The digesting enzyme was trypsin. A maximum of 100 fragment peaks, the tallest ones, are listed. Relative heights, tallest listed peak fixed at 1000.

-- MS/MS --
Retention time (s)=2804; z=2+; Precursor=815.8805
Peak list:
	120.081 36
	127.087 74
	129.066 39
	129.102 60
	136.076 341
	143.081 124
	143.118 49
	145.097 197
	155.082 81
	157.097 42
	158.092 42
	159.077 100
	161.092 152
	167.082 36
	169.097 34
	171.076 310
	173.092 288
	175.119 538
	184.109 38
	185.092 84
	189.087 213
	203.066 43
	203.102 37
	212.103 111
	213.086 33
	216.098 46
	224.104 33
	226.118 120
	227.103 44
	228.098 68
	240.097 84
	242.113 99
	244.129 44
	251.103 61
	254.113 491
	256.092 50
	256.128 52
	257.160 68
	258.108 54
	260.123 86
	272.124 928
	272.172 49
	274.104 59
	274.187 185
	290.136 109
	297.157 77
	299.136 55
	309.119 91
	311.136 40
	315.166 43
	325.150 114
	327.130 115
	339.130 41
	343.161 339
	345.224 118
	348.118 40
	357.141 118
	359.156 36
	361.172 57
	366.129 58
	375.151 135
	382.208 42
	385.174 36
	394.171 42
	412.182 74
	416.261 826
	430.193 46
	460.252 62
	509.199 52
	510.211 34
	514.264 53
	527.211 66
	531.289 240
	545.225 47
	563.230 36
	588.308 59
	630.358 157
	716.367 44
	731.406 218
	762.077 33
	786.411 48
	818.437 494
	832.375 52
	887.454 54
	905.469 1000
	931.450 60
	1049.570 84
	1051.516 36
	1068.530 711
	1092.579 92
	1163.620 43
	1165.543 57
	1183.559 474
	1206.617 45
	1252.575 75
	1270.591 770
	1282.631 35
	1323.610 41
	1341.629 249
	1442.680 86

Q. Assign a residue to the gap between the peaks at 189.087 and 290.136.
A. The residue mass of threonine (T) is 101.048, which matches the gap of 101.049.

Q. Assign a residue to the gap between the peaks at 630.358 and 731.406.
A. The two peaks differ by 101.048; this matches threonine (T), residue mass 101.048.

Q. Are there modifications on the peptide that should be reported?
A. Negative.

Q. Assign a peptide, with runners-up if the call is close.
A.
* STTASDYSSTVDAAVR, 0.99

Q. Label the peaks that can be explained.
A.
136.076 imm Y
143.081 AA internal
145.097 TA-CO internal
155.082 TA-H2O internal
158.092 y1-NH3
159.077 AS internal
161.092 a2
171.076 b2-H2O
173.092 TA internal
175.119 y1
185.092 TT-H2O internal
189.087 b2
203.066 SD internal
203.102 TT internal
242.113 TAS-H2O internal
251.103 YS internal
256.092 ASD-H2O internal
257.160 y2-NH3
258.108 DAA internal
260.123 TAS internal
272.124 b3-H2O
274.104 ASD internal
274.187 y2
290.136 b3
343.161 b4-H2O
345.224 y3
348.118 SDY-H2O internal
361.172 b4
366.129 SDY internal
375.151 TASD internal
416.261 y4
430.193 b5-H2O
514.264 y5-NH3
531.289 y5
545.225 b6-H2O
563.230 b6
630.358 y6
731.406 y7
818.437 y8
887.454 y9-H2O
905.469 y9
1068.530 y10
1165.543 y11-H2O
1183.559 y11
1252.575 y12-H2O
1270.591 y12
1323.610 y13-H2O
1341.629 y13
1442.680 y14

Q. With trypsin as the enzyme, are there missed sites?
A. No missed cleavages.

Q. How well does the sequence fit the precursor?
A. Using the theoretical m/z of 815.8814, one obtains an error of -1.1 ppm.

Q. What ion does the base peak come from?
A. The identity of the m/z 905.469 peak is y9: the last 9 residues (SSTVDAAVR), charge 1+.